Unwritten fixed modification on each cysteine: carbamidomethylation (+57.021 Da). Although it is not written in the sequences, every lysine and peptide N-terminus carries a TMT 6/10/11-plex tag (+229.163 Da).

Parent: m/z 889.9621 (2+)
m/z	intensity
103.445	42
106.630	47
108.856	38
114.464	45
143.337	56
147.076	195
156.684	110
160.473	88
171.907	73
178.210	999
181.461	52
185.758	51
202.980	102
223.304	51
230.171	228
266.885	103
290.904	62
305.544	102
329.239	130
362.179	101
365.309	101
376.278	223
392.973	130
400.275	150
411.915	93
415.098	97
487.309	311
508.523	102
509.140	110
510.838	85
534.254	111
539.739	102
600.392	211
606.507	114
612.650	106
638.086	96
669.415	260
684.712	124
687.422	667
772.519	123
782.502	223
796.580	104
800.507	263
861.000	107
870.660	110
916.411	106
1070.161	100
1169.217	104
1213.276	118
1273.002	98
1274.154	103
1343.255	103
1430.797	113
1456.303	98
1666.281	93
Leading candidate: VASISLPTSCASAGTQ
Match confidence: 99%
Other candidates: n/a
Modifications: only the fixed ones
Calculated monoisotopic mass: 1777.9083 Da
Precursor mass error: +0.8 ppm
Matched intensity: 35%
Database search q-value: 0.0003
Species: Bos taurus
Termini: one end was not made by the enzyme
Peak labels:
ion	m/z
b_5	687.422
b_3	487.309
b_6	800.507
b_5-H2O	669.415
intact tag	230.171
b_6-H2O	782.502
b_4	600.392
y_1	147.076
b_2	400.275
b_1	329.239
y_6	534.254

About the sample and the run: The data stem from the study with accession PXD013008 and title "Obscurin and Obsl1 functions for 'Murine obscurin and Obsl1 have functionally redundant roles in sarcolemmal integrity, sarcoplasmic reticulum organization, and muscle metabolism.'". This sample is of Mus musculus origin. Cleaved with trypsin. Instrument: LTQ Orbitrap Elite, HCD.